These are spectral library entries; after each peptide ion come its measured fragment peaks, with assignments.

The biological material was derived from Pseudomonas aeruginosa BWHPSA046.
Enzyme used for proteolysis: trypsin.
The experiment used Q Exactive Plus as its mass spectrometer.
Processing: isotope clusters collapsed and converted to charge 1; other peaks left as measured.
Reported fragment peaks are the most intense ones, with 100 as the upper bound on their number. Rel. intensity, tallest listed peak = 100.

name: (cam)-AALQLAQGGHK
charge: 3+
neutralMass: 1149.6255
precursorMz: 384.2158
productMz: [84.045,84.081,86.097,88.040,91.058,97.102,101.071,102.056,110.072,115.087,120.081,127.087,128.071,129.067,129.102,130.087,136.076,143.119,147.113,149.045,155.081,157.134,158.093,167.055,167.082,169.134,171.150,172.108,173.092,175.119,177.102,183.077,185.103,185.128,193.098,195.076,197.094,197.129,200.103,201.088,201.123,214.156,215.138,218.152,219.149,225.042,227.022,232.140,239.096,242.150,254.150,260.198,262.150,264.158,270.111,293.086,295.103,298.102,299.061,313.188,338.183,347.168,357.662,367.068,373.181,391.716,398.215,410.726,411.222,441.246,445.760,446.262,451.268,460.245,464.222,468.263,474.269,488.283,498.261,508.264,509.250,519.218,526.270,541.276,545.306,554.328,566.282,568.291,597.310,666.283,667.280,704.344,710.384,711.400,729.630,887.291,919.490,920.492,1034.563,1150.667]
h: [21,21,100,5,3,2,38,9,20,4,22,14,4,2,23,6,26,4,10,5,13,6,4,20,2,3,2,14,9,30,6,3,2,4,4,3,2,3,17,6,11,3,2,3,3,13,2,3,7,9,12,4,4,5,5,4,6,4,21,11,8,4,3,5,4,4,12,6,9,10,3,4,9,10,2,3,3,9,4,2,6,5,5,3,2,5,3,4,16,4,5,4,11,2,2,2,9,17,10,12]
annotation: ["immonium Q-NH3","immonium K-NH3","immonium L/I",null,null,null,"a1",null,"immonium H",null,null,null,null,"b1","y1-H2O","y1-NH3",null,null,"y1",null,null,null,null,null,null,null,null,"a2",null,null,null,null,null,null,null,null,null,null,"b2",null,null,null,null,null,null,null,null,null,null,null,null,null,null,null,null,null,null,null,null,"b3",null,null,null,null,null,null,"y4",null,"y8-NH3²⁺","b4",null,null,null,null,null,null,null,null,null,null,"y5-NH3",null,"y5",null,null,"b5",null,null,"y6",null,null,null,null,null,null,null,null,null,null,null]
Match probability: 0.85

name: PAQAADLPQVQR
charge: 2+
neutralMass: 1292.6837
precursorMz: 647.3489
productMz: [97.835,101.071,110.071,120.082,127.087,129.103,130.086,136.076,141.102,143.118,145.061,169.097,171.149,175.119,199.145,200.104,216.097,229.029,244.096,246.155,270.109,297.155,323.142,343.163,371.194,554.275,560.283,561.805,572.970,598.824,623.611,627.353,629.319,659.346,740.443,780.419,781.422,851.461,855.463,926.498,978.472,993.496,997.540,1051.532,1077.535,1094.540,1125.594,1337.187]
h: [15,35,17,11,16,51,12,30,33,67,26,27,79,50,45,11,19,11,15,26,15,66,18,21,30,10,95,13,12,11,14,81,20,16,48,15,20,15,38,49,14,100,57,34,24,27,18,14]
annotation: [null,"immonium Q",null,null,null,null,null,null,"a2",null,null,"b2",null,"y1",null,null,null,null,null,null,null,"b3",null,null,"int. AADL",null,null,null,null,"y11²⁺",null,"y5",null,null,"y6",null,null,null,"y7","y8",null,null,"y9",null,null,null,"y10",null]
Match probability: 0.99